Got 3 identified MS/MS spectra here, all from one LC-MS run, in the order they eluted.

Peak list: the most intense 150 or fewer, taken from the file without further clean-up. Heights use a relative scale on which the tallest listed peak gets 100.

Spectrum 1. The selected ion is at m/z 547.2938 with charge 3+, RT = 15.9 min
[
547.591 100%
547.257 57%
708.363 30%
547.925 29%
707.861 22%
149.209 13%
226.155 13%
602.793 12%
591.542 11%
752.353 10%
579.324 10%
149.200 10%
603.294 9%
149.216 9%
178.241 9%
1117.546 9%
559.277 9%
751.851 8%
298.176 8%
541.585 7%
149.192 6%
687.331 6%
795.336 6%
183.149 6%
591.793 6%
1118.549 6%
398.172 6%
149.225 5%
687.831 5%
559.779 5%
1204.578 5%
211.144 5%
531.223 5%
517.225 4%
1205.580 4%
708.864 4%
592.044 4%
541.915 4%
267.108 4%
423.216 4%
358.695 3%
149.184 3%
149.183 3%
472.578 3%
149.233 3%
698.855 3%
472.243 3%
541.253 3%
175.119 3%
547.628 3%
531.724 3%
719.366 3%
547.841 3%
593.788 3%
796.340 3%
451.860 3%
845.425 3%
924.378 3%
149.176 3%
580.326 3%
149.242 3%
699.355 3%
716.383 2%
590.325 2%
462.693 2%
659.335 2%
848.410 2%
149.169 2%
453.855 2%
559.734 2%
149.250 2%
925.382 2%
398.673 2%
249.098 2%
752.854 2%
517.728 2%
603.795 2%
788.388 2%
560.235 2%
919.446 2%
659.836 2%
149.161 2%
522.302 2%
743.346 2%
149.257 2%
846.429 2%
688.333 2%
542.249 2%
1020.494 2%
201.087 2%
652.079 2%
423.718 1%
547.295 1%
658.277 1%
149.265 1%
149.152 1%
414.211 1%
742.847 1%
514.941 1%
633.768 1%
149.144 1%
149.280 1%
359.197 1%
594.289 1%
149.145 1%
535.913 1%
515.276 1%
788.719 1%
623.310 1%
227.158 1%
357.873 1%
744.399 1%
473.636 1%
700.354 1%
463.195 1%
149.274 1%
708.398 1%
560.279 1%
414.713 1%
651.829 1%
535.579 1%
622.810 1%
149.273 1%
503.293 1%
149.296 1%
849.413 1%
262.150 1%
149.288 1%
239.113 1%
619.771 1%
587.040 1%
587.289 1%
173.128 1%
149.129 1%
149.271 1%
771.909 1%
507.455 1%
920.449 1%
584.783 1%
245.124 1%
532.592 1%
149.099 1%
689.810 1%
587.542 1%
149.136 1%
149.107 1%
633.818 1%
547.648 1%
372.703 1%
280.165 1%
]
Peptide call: PKPLSPTAEESAKER
Conf.: 99%
Chemical formula: C70H118N20O25 | Precursor neutral mass: 1638.860 Da | Cleavage: one end was not made by the enzyme | Order taken from the database: A12-E14
Identified fragments: 175.119 [y1], 226.155 [b2], 227.158 [b2 13C], 280.165 [int PLS-H2O], 298.176 [int PLS], 472.243 [y13(3+)], 472.578 [y13(3+) 13C], 503.293 [y4], 514.941 [y14(3+)], 515.276 [y14(3+) 13C], 547.295 [p(3+)], 559.277 [y10(2+)], 559.779 [y10(2+) 13C], 560.279 [y10(2+) 13C2], 590.325 [y5], 593.788 [y11-H2O(2+)], 594.289 [y11-H2O(2+) 13C], 602.793 [y11(2+)], 603.294 [y11(2+) 13C], 603.795 [y11(2+) 13C2], 659.335 [y12(2+)], 659.836 [y12(2+) 13C], 698.855 [y13-H2O(2+)], 699.355 [y13-H2O(2+) 13C], 707.861 [y13(2+)], 708.363 [y13(2+) 13C], 708.864 [y13(2+) 13C2], 719.366 [y6], 771.909 [y14(2+)], 848.410 [y7], 849.413 [y7 13C], 919.446 [y8], 920.449 [y8 13C], 1020.494 [y9], 1117.546 [y10], 1118.549 [y10 13C], 1204.578 [y11], 1205.580 [y11 13C]

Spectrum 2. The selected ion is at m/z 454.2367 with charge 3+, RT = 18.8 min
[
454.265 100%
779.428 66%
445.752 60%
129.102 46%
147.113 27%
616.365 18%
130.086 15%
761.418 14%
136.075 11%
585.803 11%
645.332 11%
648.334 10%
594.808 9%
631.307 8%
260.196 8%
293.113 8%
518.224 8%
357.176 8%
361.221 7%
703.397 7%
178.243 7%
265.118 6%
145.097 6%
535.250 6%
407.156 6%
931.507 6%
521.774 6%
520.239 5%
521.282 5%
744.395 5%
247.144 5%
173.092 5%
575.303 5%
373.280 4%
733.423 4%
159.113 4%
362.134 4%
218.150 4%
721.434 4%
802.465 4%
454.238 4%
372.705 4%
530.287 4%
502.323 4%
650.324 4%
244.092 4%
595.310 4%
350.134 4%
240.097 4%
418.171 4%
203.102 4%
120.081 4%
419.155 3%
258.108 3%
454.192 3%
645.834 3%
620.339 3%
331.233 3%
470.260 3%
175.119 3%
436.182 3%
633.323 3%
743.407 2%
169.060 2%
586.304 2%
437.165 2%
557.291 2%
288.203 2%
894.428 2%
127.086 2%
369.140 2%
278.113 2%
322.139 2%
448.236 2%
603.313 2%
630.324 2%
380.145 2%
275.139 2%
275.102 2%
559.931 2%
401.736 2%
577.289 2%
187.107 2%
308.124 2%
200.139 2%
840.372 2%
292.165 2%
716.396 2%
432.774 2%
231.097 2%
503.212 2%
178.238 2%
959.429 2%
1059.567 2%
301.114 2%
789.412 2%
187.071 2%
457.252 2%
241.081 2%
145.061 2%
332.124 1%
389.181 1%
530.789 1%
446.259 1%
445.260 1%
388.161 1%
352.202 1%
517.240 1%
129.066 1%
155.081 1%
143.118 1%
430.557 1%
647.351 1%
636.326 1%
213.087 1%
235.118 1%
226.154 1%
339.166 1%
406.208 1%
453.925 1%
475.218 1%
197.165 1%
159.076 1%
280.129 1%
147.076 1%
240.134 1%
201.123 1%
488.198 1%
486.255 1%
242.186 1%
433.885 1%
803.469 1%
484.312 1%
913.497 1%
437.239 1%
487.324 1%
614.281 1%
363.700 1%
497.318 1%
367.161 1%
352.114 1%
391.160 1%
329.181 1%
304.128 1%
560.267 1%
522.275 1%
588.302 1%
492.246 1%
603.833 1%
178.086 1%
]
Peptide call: ATEQEVKEDIAK
Conf.: 99%
Chemical formula: C57H97N15O23 | Precursor neutral mass: 1359.688 Da | Cleavage: one end was not made by the enzyme | Order taken from the database: none
Identified fragments: 129.102 [y1-H2O], 130.086 [y1-NH3], 145.097 [a2], 147.113 [y1], 155.081 [b2-H2O], 173.092 [b2], 200.139 [y2-H2O], 201.123 [y2-NH3], 218.150 [y2], 331.233 [y3], 339.166 [int QEV-H2O], 352.202 [y6(2+)], 357.176 [int QEV], 401.736 [y7(2+)], 430.557 [y11(3+)], 446.259 [y4], 448.236 [p-H2O(3+)], 454.238 [p(3+)], 457.252 [y8-H2O(2+)], 486.255 [int EVKE], 488.198 [int TEQE], 521.282 [y9-H2O(2+)], 521.774 [y9-NH3(2+)], 522.275 [y9-NH3(2+) 13C], 530.287 [y9(2+)], 530.789 [y9(2+) 13C], 557.291 [y5-H2O], 575.303 [y5], 585.803 [y10-H2O(2+)], 586.304 [y10-H2O(2+) 13C], 594.808 [y10(2+)], 595.310 [y10(2+) 13C], 636.326 [y11-H2O(2+)], 645.332 [y11(2+)], 645.834 [y11(2+) 13C], 703.397 [y6], 802.465 [y7], 803.469 [y7 13C], 913.497 [y8-H2O], 931.507 [y8], 1059.567 [y9]

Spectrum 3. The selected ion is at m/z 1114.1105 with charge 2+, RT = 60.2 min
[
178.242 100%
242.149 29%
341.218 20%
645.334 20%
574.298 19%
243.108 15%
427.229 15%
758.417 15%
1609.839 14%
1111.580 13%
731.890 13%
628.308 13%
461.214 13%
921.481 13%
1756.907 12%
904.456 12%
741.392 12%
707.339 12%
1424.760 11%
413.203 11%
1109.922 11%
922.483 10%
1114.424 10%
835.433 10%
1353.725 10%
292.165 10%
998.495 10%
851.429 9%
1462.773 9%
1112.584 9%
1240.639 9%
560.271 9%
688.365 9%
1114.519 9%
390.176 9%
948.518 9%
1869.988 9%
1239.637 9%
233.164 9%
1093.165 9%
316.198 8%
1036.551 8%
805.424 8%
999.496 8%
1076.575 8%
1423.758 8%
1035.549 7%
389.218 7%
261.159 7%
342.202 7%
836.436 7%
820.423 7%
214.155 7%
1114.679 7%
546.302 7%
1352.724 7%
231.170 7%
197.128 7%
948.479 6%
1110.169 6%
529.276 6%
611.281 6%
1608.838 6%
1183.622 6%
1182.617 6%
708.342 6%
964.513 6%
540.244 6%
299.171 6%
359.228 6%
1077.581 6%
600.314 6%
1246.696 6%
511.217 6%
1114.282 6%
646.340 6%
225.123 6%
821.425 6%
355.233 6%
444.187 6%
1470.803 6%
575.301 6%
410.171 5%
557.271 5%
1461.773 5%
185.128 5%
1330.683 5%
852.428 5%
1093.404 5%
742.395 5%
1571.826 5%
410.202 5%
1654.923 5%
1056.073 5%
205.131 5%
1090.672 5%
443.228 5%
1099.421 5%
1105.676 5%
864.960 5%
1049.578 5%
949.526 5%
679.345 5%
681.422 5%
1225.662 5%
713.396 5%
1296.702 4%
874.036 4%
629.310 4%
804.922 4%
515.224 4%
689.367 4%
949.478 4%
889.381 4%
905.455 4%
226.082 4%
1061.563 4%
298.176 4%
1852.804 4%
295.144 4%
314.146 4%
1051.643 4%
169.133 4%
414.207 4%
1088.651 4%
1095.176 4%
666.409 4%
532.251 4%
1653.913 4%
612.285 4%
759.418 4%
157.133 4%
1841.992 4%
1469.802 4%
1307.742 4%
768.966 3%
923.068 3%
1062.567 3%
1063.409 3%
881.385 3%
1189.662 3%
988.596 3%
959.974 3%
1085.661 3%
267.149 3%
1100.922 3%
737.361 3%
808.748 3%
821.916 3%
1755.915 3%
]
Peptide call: LANQFAIYKPVTDFFLQLV
Conf.: 99%
Chemical formula: C109H163N23O27 | Precursor neutral mass: 2226.206 Da | Cleavage: one end was not made by the enzyme | Order taken from the database: L1-A2, P10-D13, L18-V19
Identified fragments: 157.133 [a2], 185.128 [b2], 231.170 [y2], 298.176 [int PVT], 299.171 [b3], 314.146 [int ANQ], 341.218 [y3-H2O], 342.202 [y3-NH3], 355.233 [int LQL], 359.228 [y3], 389.218 [int YKP], 390.176 [int NQF], 410.171 [int DFF], 410.202 [b4-NH3], 413.203 [int PVTD], 414.207 [int PVTD 13C], 427.229 [b4], 461.214 [int ANQF], 511.217 [int TDFF], 546.302 [a5], 557.271 [b5-NH3], 560.271 [int PVTDF], 574.298 [b5], 575.301 [b5 13C], 628.308 [b6-NH3], 629.310 [b6-NH3 13C], 645.334 [b6], 646.340 [b6 13C], 707.339 [int PVTDFF], 708.342 [int PVTDFF 13C], 741.392 [b7-NH3], 742.395 [b7-NH3 13C], 758.417 [b7], 759.418 [b7 13C], 804.922 [b14(2+)], 805.424 [b14(2+) 13C], 904.456 [b8-NH3], 905.455 [b8-NH3 13C], 921.481 [b8], 922.483 [b8 13C], 964.513 [y8-H2O], 1049.578 [b9], 1461.773 [b13], 1469.802 [y12], 1470.803 [y12 13C], 1608.838 [b14], 1653.913 [y14], 1654.923 [y14 13C], 1755.915 [b15]

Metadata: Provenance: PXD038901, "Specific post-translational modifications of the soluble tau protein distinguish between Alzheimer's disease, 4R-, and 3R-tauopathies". Material from Homo sapiens was analysed. Sarkosyl fractionation of cortex; soluble tau immunoprecipitated (HJ8.7), insoluble pellet urea-solubilised; trypsin digestion; nanoLC C18, Orbitrap Fusion Lumos, DDA HCD for PTMs and SureQuant PRM with AQUA peptides for isoforms. Recorded for this sample: material: post mortem brain cortex. Cleavage enzyme: trypsin. Spectra from Orbitrap Fusion Lumos, fragmentation method HCD.